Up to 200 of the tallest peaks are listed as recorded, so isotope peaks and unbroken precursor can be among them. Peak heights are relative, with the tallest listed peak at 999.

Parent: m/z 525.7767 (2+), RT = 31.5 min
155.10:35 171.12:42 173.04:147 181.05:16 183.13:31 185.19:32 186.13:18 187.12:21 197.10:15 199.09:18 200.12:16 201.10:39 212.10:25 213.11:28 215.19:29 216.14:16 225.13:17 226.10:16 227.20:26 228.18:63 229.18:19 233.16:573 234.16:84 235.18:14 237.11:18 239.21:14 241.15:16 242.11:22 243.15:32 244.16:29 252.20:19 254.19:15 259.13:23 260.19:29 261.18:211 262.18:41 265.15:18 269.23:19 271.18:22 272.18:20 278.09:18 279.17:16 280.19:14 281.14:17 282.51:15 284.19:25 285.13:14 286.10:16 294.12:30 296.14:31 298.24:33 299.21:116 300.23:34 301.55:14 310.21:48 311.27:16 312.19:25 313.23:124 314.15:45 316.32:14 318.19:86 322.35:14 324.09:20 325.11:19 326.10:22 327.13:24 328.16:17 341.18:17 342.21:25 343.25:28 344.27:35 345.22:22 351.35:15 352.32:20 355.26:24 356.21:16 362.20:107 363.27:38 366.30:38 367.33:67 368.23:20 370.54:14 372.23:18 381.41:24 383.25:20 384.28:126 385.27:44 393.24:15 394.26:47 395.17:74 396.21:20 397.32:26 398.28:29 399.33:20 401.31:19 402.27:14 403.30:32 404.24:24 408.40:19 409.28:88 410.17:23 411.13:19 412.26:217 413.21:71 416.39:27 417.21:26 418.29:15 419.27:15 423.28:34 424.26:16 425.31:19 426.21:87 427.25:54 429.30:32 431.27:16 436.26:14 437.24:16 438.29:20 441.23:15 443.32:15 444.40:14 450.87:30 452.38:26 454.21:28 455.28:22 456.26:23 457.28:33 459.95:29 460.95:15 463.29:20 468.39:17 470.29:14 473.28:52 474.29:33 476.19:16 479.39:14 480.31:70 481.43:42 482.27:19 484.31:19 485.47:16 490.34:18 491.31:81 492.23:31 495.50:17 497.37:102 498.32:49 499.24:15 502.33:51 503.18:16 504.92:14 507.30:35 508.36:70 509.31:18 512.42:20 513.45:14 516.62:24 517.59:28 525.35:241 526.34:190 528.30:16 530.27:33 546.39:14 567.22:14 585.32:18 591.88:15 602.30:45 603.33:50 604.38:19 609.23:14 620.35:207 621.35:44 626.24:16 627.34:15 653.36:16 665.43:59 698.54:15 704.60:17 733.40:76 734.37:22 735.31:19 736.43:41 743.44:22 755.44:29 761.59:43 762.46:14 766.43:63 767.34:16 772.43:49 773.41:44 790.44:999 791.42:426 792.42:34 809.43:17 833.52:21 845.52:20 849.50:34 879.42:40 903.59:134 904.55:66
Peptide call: FLGIEETNK
Certainty: 0.99
Calculated monoisotopic mass: 1049.5393 Da
Intensity explained: 36%
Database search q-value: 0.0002
Order not shown by the fragments: T7-K9
Matched peaks:
233.16  a2
261.18  y2 or b2
318.19  b3
344.27  y3-H2O
362.20  y3
363.27  y3 iso1
473.28  y4-H2O
491.31  y4
492.23  y4 iso1
602.30  y5-H2O
603.33  y5-NH3
604.38  y5-NH3 iso1
620.35  y5
621.35  y5 iso1
733.40  y6
734.37  y6 iso1
790.44  y7
791.42  y7 iso1
903.59  y8

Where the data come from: Protein digestion was performed with trypsin. Spectra from Orbitrap Fusion Lumos, fragmentation method HCD. Fragment masses are of low resolution, good to about 0.5 m/z.